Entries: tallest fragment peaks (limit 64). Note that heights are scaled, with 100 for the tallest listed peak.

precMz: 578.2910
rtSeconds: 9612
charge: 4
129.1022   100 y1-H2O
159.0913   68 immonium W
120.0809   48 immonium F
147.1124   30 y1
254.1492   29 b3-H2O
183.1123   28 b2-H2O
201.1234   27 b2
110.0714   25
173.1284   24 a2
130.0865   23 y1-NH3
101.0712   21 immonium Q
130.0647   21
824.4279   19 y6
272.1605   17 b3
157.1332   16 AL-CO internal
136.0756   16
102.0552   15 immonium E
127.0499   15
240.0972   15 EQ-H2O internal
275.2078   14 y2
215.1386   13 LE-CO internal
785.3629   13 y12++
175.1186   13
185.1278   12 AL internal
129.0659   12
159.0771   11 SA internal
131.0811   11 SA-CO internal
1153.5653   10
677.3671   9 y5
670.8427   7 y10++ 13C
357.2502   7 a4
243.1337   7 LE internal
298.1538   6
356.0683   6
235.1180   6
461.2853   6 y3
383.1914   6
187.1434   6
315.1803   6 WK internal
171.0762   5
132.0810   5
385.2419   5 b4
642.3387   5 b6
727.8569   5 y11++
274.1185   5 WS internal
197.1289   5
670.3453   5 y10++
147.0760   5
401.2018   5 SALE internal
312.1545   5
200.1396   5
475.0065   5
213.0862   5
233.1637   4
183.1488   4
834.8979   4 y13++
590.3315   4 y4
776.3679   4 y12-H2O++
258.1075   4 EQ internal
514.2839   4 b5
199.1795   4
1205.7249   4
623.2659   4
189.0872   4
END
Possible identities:
* ISALEQVDDWSNKFSEWKK	very strong, 99%
Mods: none | Formula: C105H156N26O33 | Error: +0.9 ppm | Measured neutral mass: 2309.135 Da

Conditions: The sample was obtained from Homo sapiens. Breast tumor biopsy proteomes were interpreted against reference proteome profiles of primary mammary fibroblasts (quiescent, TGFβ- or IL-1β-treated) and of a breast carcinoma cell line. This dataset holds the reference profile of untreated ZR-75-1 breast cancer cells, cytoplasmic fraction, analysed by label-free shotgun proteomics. Experimental condition: strain: ZR-75-1; material: cultured breast cancer cells; health: breast carcinoma cell line; method: label-free LC-MS/MS, Q Exactive. enzyme=trypsin. Fragmentation mode: HCD.